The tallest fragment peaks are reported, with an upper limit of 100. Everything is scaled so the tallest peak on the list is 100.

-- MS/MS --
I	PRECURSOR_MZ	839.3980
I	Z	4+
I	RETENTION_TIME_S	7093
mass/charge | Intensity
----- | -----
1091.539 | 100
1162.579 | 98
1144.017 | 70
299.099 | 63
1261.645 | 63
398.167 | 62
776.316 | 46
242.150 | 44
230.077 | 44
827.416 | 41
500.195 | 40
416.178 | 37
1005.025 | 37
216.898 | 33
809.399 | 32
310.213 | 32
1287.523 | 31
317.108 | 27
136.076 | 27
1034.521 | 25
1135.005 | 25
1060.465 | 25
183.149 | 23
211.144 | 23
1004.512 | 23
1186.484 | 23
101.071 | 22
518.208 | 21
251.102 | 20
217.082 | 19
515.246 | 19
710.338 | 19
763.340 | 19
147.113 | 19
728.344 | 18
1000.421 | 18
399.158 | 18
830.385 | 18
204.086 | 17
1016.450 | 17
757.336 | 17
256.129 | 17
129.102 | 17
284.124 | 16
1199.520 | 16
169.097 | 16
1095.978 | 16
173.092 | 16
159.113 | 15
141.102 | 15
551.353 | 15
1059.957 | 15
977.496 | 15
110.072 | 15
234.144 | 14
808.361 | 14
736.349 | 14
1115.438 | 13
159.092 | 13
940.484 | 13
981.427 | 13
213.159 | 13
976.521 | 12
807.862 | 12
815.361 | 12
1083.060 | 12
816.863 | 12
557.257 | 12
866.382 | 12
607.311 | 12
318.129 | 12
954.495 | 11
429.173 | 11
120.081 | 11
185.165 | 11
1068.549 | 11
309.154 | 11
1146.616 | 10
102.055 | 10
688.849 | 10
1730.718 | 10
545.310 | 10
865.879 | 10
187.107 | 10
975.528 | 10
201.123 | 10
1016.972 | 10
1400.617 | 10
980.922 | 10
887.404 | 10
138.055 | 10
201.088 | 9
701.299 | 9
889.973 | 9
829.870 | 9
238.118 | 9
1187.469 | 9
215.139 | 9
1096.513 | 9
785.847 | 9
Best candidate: EATDTPIVIQPASATETTQLTADSHPSYHTDG
Posterior probability: 99%
Lower-ranked matches: none
Modifications: none | Molecular formula: C142H220N38O56 | Theoretical neutral mass: 3353.5535 Da | Share of listed intensity explained: 39% | Bonds covered: 18 of 31 | From protein: DnaJ homolog subfamily C member 5 (DNAJC5, Q9H3Z4) | Taxon: Homo sapiens | Neutral mass: 3353.563 Da
Peak annotations:
imm. Q	101.07
a(1)+	102.06
imm. H	110.07
imm. Y	136.08
a(2)+	173.09
b(2)+	201.09
internal-PAS-H2O	238.12
internal-PAS	256.13
b(3)-H2O+	284.12
internal-PIV	310.21
internal-TDT	318.13
b(4)-H2O+	399.16
y(4)+	429.17
b(5)-H2O+	500.20
b(5)+	518.21
internal-PIVIQ	551.35
internal-PASATE	557.26
b(7)-H2O+	710.34
b(7)+	728.34
y(7)+	776.32
b(8)-H2O+	809.40
y(15)++	815.36
b(8)+	827.42
y(16)++	865.88
y(16)++ 13C	866.38
b(9)+	940.48
y(18)++	980.92
y(18)++ 13C	981.43
y(9)+	1000.42
y(19)++	1016.45
y(20)++	1059.96
y(20)++ 13C	1060.47
b(10)+	1068.55
y(10)+	1115.44
y(22)-H2O++	1135.01
y(22)++	1144.02
y(11)+	1186.48
y(23)-NH3++	1199.52
y(12)+	1287.52
y(13)+	1400.62

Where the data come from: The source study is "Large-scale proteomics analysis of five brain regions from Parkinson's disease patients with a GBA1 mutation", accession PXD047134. Organism: Homo sapiens. The sample: material: brain tissue; clinical group: idiopathic Parkinson's disease. The enzyme used for digestion was trypsin. Run on Q Exactive HF, fragmented with HCD.